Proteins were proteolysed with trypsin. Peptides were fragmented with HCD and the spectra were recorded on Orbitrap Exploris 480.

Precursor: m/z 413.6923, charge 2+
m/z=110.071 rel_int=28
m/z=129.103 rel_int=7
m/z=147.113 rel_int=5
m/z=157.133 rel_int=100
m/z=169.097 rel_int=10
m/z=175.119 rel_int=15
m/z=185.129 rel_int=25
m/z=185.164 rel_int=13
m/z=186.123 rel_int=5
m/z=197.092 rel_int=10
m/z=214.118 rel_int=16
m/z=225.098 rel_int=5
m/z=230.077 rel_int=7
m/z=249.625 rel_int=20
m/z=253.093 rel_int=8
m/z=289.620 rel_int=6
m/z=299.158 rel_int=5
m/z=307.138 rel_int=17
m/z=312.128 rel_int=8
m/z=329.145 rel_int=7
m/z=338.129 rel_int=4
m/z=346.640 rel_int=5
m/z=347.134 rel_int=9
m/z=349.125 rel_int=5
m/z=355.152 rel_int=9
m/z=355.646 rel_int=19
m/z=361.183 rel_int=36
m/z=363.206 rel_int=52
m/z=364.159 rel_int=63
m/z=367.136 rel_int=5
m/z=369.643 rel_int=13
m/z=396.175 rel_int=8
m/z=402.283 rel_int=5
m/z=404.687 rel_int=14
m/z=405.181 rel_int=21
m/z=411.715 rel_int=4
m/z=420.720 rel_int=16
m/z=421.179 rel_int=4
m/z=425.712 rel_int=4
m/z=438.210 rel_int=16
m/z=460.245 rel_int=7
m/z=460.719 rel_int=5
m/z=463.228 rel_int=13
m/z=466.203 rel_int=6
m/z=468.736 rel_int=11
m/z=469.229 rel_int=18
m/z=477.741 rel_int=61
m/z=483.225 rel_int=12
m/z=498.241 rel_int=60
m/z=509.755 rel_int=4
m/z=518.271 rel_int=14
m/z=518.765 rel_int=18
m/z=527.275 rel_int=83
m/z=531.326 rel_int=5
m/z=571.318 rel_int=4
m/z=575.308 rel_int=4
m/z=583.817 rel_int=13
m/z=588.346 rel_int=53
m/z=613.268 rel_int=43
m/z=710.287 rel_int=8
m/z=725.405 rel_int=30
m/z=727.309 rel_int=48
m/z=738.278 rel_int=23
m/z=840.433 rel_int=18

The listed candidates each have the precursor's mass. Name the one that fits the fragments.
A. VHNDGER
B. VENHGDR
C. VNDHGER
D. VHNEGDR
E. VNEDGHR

The answer is VNDHGER, option C.

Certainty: secure
Peak labels: 175.119 (y1), 361.183 (y3), 498.241 (y4), 249.625 (y4(2+)), 613.268 (y5), 307.138 (y5(2+)), 727.309 (y6), 364.159 (y6(2+)), 214.118 (b2), 329.145 (b3), 466.203 (b4), 710.287 (y6-NH3), 355.152 (y6-H2O(2+)), 355.646 (y6-NH3(2+)), 197.092 (b2-NH3), 186.123 (a2), 438.210 (a4), 404.687 (precursor-H2O(2+)), 405.181 (precursor-NH3(2+)), 367.136 (internal NDH), 110.071 (immonium H)